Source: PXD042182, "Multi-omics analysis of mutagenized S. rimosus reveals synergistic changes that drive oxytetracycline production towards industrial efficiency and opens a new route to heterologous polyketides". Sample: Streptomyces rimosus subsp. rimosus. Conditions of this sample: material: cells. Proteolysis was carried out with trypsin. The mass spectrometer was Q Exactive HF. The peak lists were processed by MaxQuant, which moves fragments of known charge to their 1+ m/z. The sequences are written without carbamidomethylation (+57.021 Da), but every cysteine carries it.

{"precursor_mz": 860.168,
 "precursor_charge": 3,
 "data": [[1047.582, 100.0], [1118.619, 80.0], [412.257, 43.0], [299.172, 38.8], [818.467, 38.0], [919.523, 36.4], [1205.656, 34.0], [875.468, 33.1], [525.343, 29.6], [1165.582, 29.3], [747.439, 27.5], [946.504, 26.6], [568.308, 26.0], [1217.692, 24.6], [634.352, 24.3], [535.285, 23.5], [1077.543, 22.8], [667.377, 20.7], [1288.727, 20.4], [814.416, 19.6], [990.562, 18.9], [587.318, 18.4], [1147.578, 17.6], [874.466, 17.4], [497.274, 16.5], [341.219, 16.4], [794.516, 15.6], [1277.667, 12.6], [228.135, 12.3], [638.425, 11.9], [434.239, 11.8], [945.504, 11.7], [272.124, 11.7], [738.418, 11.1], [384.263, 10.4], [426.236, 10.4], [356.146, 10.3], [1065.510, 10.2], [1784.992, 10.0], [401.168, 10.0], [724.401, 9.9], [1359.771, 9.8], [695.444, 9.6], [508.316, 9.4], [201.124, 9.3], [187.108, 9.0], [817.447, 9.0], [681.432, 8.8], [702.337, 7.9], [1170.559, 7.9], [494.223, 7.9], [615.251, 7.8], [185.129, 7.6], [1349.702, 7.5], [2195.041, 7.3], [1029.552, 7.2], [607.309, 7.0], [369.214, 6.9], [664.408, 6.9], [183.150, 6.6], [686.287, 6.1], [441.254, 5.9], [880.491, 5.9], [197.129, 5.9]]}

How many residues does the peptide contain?
Residues: 28.

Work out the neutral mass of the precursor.
M = (m/z − 1.00728) × 3 = 2577.482 Da.

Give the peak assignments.
* 185.129 = b2
* 197.129 = int(VP)
* 201.124 = int(VT)
* 228.135 = int(IN)
* 299.172 = b3
* 341.219 = int(INL)
* 384.263 = a4
* 412.257 = b4
* 426.236 = int(PASGL)
* 434.239 = y4
* 497.274 = int(PASGLA)
* 508.316 = b5-NH3
* 525.343 = b5
* 535.285 = y5
* 634.352 = y6
* 638.425 = b6
* 695.444 = b7
* 747.439 = y7
* 794.516 = b8
* 919.523 = y9
* 990.562 = y10
* 1047.582 = y11
* 1118.619 = y12
* 1217.692 = y13
* 1288.727 = y14
* 1359.771 = y15
* 1784.992 = y20

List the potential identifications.
AINLLLGVPASGLAAVAGATALVTTTGR
P(correct): 99%

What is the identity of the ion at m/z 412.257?
It is b4 at m/z 412.257: the first 4 residues (AINL), charge 1+.

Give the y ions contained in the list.
y4, y5, y6, y7, y9, y10, y11, y12, y13, y14, y15 and y20.

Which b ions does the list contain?
b2, b3, b4, b5, b6, b7 and b8.

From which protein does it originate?
SLATT domain-containing protein (SRIMR7_00010, A0ABY3YRN6), residues 30 to 57.